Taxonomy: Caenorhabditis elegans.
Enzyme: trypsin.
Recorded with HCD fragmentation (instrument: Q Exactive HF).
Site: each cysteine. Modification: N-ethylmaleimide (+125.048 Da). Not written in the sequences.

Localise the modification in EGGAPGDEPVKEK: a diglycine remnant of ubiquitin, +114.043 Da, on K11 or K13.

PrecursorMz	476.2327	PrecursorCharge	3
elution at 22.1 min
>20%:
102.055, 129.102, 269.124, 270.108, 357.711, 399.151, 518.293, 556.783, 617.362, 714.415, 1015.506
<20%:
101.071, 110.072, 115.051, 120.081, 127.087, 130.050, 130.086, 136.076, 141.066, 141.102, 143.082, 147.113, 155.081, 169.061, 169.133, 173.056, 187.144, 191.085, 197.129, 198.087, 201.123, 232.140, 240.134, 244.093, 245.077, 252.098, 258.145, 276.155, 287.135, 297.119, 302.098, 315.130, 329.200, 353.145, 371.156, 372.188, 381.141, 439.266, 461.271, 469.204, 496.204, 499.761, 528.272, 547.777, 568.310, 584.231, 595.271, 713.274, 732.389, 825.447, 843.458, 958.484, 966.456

The location is K11: EGGAPGDEPVK(gg)EK. Placement on K11 fits y1 at 147.113 and y2 at 276.155; placement on K13 does not.

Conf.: 0.99
Ion assignments: a1 at 102.055, internal GG at 115.051, internal PG-CO at 127.087, y1-H2O at 129.102, y1-NH3 at 130.086, y1 at 147.113, internal PG at 155.081, b2-H2O at 169.061, internal PV-CO at 169.133, internal GD at 173.056, internal PV at 197.129, b3 at 244.093, internal DE at 245.077, y2-H2O at 258.145, internal PGD at 270.108, y2 at 276.155, a4 at 287.135, b4-H2O at 297.119, internal GDE at 302.098, b4 at 315.130, y5++ at 357.711, internal K(gg)E at 372.188, internal PGDE at 399.151, internal PVK(gg) at 439.266, b6 at 469.204, internal PGDEP at 496.204, y3 at 518.293, y9-H2O++ at 547.777, y9++ at 556.783, internal EPVK(gg) at 568.310, b7 at 584.231, internal PGDEPV at 595.271, y4 at 617.362, b8 at 713.274, y5 at 714.415, y6-H2O at 825.447, y6 at 843.458, y7 at 958.484, y8 at 1015.506